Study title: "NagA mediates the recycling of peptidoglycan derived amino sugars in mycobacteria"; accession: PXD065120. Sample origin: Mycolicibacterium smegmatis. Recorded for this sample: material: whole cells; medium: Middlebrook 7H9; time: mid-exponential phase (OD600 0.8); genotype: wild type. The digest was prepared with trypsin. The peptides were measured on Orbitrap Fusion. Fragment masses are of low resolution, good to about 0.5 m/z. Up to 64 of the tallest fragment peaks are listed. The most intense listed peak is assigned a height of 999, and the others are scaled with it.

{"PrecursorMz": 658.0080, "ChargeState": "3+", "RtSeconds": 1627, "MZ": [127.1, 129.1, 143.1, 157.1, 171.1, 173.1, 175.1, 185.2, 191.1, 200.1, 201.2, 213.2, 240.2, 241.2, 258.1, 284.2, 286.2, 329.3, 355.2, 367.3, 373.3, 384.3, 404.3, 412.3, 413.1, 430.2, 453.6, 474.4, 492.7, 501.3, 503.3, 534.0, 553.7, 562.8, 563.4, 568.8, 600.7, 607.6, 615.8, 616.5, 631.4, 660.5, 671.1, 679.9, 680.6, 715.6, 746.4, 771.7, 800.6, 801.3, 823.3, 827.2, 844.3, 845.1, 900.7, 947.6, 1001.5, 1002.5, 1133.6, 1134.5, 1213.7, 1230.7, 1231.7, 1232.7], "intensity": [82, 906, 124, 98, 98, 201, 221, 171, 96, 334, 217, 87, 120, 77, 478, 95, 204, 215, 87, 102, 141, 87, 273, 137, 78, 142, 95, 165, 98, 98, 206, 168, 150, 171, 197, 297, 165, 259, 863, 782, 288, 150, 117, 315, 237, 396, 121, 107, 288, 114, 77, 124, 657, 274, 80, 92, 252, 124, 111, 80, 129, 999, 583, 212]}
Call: GDLSGLAKPGESNDKVTQR [99%]
Mods: none | Calculated mass: 1971.0021 Da | Share of listed intensity explained: 50% | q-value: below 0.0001 | Observed mass: 1971.002 Da
Assignments: 175.1 y1, 404.3 y3, 503.3 y4, 631.4 y5, 746.4 y6, 947.6 y8, 474.4 y8^2, 1133.6 y10, 1230.7 y11, 615.8 y11^2, 679.9 y12^2, 453.6 y12^3, 715.6 y13^2, 800.6 y15^2, 844.3 y16^2, 900.7 y17^2, 173.1 b2, 286.2 b3, 373.3 b4, 430.2 b5, 355.2 b4-H2O, 412.3 b5-H2O, 258.1 a3, 1134.5 y10 iso1, 1231.7 y11 iso1